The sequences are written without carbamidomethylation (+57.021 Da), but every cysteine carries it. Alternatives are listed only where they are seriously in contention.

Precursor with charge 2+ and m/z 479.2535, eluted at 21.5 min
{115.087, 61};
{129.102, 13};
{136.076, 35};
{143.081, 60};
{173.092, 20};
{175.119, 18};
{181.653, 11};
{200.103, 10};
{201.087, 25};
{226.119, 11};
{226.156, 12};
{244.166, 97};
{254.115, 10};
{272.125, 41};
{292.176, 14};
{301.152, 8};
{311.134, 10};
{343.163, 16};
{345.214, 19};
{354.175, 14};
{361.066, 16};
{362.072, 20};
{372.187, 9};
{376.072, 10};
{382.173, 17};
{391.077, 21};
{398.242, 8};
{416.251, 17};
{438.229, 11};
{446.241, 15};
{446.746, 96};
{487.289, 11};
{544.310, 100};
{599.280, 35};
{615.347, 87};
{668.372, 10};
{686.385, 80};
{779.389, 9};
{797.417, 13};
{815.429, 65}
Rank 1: AAEAAGAATPK
Match confidence: very high, 99%
Molecular formula: C40H68N12O15; Precursor error: -0.3 ppm; Matched intensity: 68%; Backbone bonds with an ion: 8 of 10; Protein's organism: Mycobacterium tuberculosis; Stretches of unproven order: P10-K11
Matched peaks: {"244.166": "y2 +PK", "345.214": "y3 +T", "416.251": "y4 +A", "487.289": "y5 +A", "544.310": "y6 +G", "615.347": "y7 +A", "686.385": "y8 +A", "815.429": "y9 +E", "143.081": "b2 +AA", "272.125": "b3 +E", "343.163": "b4 +A", "129.102": "y1-H2O", "226.156": "y2-H2O", "398.242": "y4-H2O", "668.372": "y8-H2O", "797.417": "y9-H2O", "254.115": "b3-H2O", "115.087": "a2", "173.092": "AT internal", "200.103": "AAG internal", "201.087": "AE internal", "301.152": "GAAT internal"}

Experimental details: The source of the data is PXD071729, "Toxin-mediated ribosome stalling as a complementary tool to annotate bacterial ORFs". The sample was obtained from Mycobacterium tuberculosis H37Rv. The enzyme used for digestion was trypsin. Data were collected on Orbitrap Eclipse.